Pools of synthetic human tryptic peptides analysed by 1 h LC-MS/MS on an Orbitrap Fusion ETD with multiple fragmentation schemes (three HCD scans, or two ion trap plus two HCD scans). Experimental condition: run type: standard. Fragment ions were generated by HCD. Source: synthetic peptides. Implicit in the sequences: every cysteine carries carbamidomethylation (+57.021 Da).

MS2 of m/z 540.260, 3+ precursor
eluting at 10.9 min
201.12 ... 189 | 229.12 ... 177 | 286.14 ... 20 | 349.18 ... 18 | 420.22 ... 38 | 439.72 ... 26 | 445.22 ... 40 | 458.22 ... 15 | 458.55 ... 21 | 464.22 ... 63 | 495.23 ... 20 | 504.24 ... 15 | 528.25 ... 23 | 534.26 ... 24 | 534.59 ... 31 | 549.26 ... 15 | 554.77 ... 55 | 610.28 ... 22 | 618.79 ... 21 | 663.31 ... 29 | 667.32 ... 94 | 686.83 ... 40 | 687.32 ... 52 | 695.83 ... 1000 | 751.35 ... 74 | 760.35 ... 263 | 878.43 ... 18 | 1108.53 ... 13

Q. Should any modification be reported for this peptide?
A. None to report.

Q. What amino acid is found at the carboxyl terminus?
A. R, that is, arginine.

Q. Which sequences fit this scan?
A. VEGPQTESKNEASSR - high

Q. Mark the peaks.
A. a2 = 201.12; b2 = 229.12; b3 = 286.14; y3 = 349.18; y4 = 420.22; y8++ = 439.72; y12+++ = 445.22; y13+++ = 464.22; y9++ = 504.24; parent-H2O+++ = 534.26; parent-NH3+++ = 534.59; y5 = 549.26; y10++ = 554.77; y11-NH3++ = 610.28; y11++ = 618.79; y6 = 663.31; y12++ = 667.32; y13-H2O++ = 686.83; y13-NH3++ = 687.32; y13++ = 695.83; y14-H2O++ = 751.35; y14++ = 760.35; y8 = 878.43; y10 = 1108.53